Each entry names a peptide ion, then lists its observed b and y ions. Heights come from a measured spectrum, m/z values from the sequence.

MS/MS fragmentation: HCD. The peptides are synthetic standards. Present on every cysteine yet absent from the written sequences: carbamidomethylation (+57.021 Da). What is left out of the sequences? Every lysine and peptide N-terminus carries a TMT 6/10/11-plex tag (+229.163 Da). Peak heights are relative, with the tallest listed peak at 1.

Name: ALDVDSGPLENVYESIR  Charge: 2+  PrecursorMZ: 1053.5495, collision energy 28
> 175.12,0.20 [y1]
> 288.20,0.03 [y2]
> 301.21,0.26 [b1]
> 375.24,0.25 [y3]
> 414.29,0.25 [b2]
> 504.28,0.06 [y4]
> 529.32,1.00 [b3]
> 628.39,0.25 [b4]
> 667.34,0.08 [y5]
> 743.41,0.98 [b5]
> 766.41,0.04 [y6]
> 830.45,0.16 [b6]
> 880.45,0.19 [y7]
> 887.47,0.16 [b7]
> 1009.49,0.06 [y8]
> 1097.60,0.07 [b9]
> 1219.63,0.13 [y10]
> 1226.65,0.16 [b10]
> 1276.65,0.15 [y11]
> 1363.69,0.62 [y12]
> 1439.76,0.08 [b12]
> 1478.71,0.15 [y13]
> 1577.78,0.23 [y14]
> 1602.82,0.02 [b13]
> 1692.81,0.06 [y15]
> 1731.86,0.03 [b14]
> 1805.89,0.04 [y16]
> 1931.98,0.02 [b16]

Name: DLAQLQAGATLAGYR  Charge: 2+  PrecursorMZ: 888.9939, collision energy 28
> 175.12,0.33 [y1]
> 345.20,0.87 [b1]
> 395.20,0.15 [y3]
> 458.28,0.80 [b2]
> 466.24,0.17 [y4]
> 529.32,0.77 [b3]
> 579.32,0.06 [y5]
> 657.38,1.00 [b4]
> 680.37,0.13 [y6]
> 751.41,0.09 [y7]
> 770.46,0.67 [b5]
> 808.43,0.47 [y8]
> 879.47,0.82 [y9]
> 898.52,0.66 [b6]
> 969.56,0.35 [b7]
> 1007.53,0.68 [y10]
> 1026.58,0.09 [b8]
> 1097.62,0.13 [b9]
> 1120.61,0.52 [y11]
> 1198.66,0.13 [b10]
> 1248.67,0.28 [y12]
> 1311.75,0.07 [b11]
> 1319.71,0.31 [y13]
> 1382.78,0.08 [b12]
> 1432.79,0.22 [y14]

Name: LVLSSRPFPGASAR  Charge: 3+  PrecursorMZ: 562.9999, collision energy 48
> 175.12,0.86 [y1]
> 246.16,0.09 [y2]
> 279.65,0.09 [y6(2+)]
> 333.19,0.07 [y3]
> 343.25,0.87 [b1]
> 404.23,0.06 [y4]
> 442.32,1.00 [b2]
> 443.29,0.02 [b6(2+)]
> 461.25,0.22 [y5]
> 555.41,0.50 [b3]
> 558.30,0.81 [y6]
> 565.35,0.12 [b8(2+)]
> 623.34,0.02 [y12(2+)]
> 642.44,0.23 [b4]
> 672.87,0.03 [y13(2+)]
> 705.37,0.14 [y7]
> 729.47,0.08 [b5]
> 802.42,0.62 [y8]

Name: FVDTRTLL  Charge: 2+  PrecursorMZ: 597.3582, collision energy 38
> 132.10,0.04 [y1]
> 245.19,0.05 [y2]
> 346.23,0.01 [y3]
> 377.24,0.18 [b1]
> 424.75,0.12 [b5(2+)]
> 475.27,0.05 [b6(2+)]
> 476.31,0.10 [b2]
> 502.33,0.02 [y4]
> 531.81,0.04 [b7(2+)]
> 591.33,1.00 [b3]
> 603.38,1.00 [y5]
> 692.38,0.05 [b4]
> 718.41,0.04 [y6]
> 817.48,0.06 [y7]

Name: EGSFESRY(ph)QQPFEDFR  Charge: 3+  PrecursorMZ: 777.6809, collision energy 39
> 175.12,0.20 [y1]
> 322.19,1.00 [y2]
> 359.21,0.08 [b1]
> 416.23,0.03 [b2]
> 437.21,0.05 [y3]
> 503.27,0.07 [b3]
> 511.76,0.03 [b7(2+)]
> 566.26,0.02 [y4]
> 633.27,0.02 [b8(2+)]
> 650.33,0.07 [b4]
> 697.30,0.03 [b9(2+)]
> 713.33,0.02 [y5]
> 761.33,0.07 [b10(2+)]
> 776.83,0.02 [y11(2+)]
> 779.38,0.11 [b5]
> 810.38,0.12 [y6]
> 866.41,0.02 [b6]
> 938.44,0.02 [y7]
> 947.91,0.02 [b13(2+)]
> 1066.50,0.01 [y8]

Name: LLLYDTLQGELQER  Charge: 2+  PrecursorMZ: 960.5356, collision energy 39
> 175.12,0.34 [y1]
> 304.16,0.06 [y2]
> 343.25,1.00 [b1]
> 432.22,0.06 [y3]
> 456.34,0.84 [b2]
> 545.30,0.27 [y4]
> 569.42,0.47 [b3]
> 674.35,0.03 [y5]
> 731.37,0.13 [y6]
> 732.49,0.12 [b4]
> 847.51,0.38 [b5]
> 859.43,0.08 [y7]
> 948.56,0.18 [b6]
> 972.51,0.08 [y8]
> 1061.64,0.08 [b7]
> 1073.56,0.51 [y9]
> 1188.59,0.15 [y10]
> 1246.72,0.03 [b9]
> 1351.65,0.25 [y11]
> 1375.77,0.06 [b10]
> 1464.73,0.17 [y12]
> 1488.85,0.02 [b11]
> 1577.82,0.14 [y13]
> 1745.95,0.02 [b13]

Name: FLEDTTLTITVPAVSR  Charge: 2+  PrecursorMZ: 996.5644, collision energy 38
> 175.12,0.50 [y1]
> 262.15,0.08 [y2]
> 361.22,0.06 [y3]
> 377.24,1.00 [b1]
> 432.26,0.03 [y4]
> 490.32,0.42 [b2]
> 529.31,0.68 [y5]
> 619.37,0.37 [b3]
> 628.38,0.14 [y6]
> 729.43,0.18 [y7]
> 734.39,0.81 [b4]
> 835.44,0.17 [b5]
> 842.51,0.13 [y8]
> 936.49,0.35 [b6]
> 943.56,0.29 [y9]
> 1049.57,0.20 [b7]
> 1056.64,0.14 [y10]
> 1150.62,0.17 [b8]
> 1157.69,0.13 [y11]
> 1258.74,0.40 [y12]
> 1263.70,0.04 [b9]
> 1364.75,0.04 [b10]
> 1373.76,0.15 [y13]
> 1502.81,0.16 [y14]
> 1615.89,0.12 [y15]
> 1818.01,0.04 [b15]

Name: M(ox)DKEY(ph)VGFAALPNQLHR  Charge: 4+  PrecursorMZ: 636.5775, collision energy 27
> 175.12,0.05 [y1]
> 312.18,0.06 [y2]
> 382.71,0.97 [y6(2+)]
> 425.26,0.05 [y3]
> 439.25,0.13 [y7(2+)]
> 474.77,0.04 [y8(2+)]
> 489.77,0.02 [b4(2+)]
> 492.23,0.02 [b2]
> 510.29,0.03 [y9(2+)]
> 553.32,0.07 [y4]
> 611.28,0.04 [b5(2+)]
> 612.34,0.02 [y11(2+)]
> 660.82,0.07 [b6(2+)]
> 667.36,0.08 [y5]
> 684.69,0.01 [y15(3+)]
> 689.33,0.28 [b7(2+)]
> 762.86,0.31 [b8(2+)]
> 764.42,1.00 [y6]
> 790.40,0.02 [b16(3+)]
> 798.38,0.39 [b9(2+)]
> 833.90,0.97 [b10(2+)]
> 877.50,0.06 [y7]
> 890.44,0.27 [b11(2+)]
> 948.54,0.04 [y8]

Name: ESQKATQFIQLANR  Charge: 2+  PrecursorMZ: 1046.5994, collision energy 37
> 175.12,0.83 [y1]
> 359.21,0.55 [b1]
> 360.20,0.22 [y3]
> 446.24,0.14 [b2]
> 473.28,0.15 [y4]
> 574.30,0.19 [b3]
> 601.34,0.20 [y5]
> 616.36,0.49 [b7(2+)]
> 689.89,0.74 [b8(2+)]
> 714.43,0.14 [y6]
> 746.43,0.39 [b9(2+)]
> 759.95,0.14 [y11(2+)]
> 810.46,1.00 [b10(2+)]
> 823.98,0.16 [y12(2+)]
> 867.00,0.16 [b11(2+)]
> 867.50,0.68 [y13(2+)]
> 902.52,0.22 [b12(2+)]
> 931.56,0.24 [b4]
> 989.55,0.23 [y8]
> 1002.60,0.14 [b5]
> 1090.60,0.17 [y9]
> 1103.65,0.17 [b6]
> 1161.64,0.24 [y10]

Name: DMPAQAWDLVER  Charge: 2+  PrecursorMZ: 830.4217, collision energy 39
> 175.12,0.55 [y1]
> 304.16,0.05 [y2]
> 345.20,1.00 [b1]
> 403.23,0.06 [y3]
> 476.24,0.46 [b2]
> 516.31,0.75 [y4]
> 573.29,0.08 [b3]
> 631.34,0.07 [y5]
> 644.33,0.17 [b4]
> 772.39,0.27 [b5]
> 817.42,0.06 [y6]
> 843.42,0.28 [b6]
> 888.46,0.08 [y7]
> 1016.52,0.05 [y8]
> 1029.50,0.02 [b7]
> 1087.55,0.06 [y9]
> 1144.53,0.29 [b8]
> 1184.61,0.41 [y10]
> 1257.61,0.07 [b9]
> 1315.65,0.32 [y11]
> 1356.68,0.03 [b10]
> 1485.72,0.04 [b11]

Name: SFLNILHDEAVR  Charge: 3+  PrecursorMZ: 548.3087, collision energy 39
> 175.12,0.19 [y1]
> 274.19,0.02 [y2]
> 317.20,0.07 [b1]
> 345.22,0.12 [y3]
> 363.68,0.36 [y6(2+)]
> 420.22,0.04 [y7(2+)]
> 464.27,0.34 [b2]
> 474.27,0.32 [y4]
> 527.82,0.01 [b7(2+)]
> 577.35,0.35 [b3]
> 585.33,0.04 [b8(2+)]
> 589.29,0.43 [y5]
> 649.85,0.04 [b9(2+)]
> 685.37,0.02 [b10(2+)]
> 691.40,1.00 [b4]
> 726.35,0.55 [y6]
> 804.48,0.27 [b5]
> 839.44,0.18 [y7]
> 917.57,0.07 [b6]
> 952.52,0.01 [y8]
> 1066.56,0.02 [y9]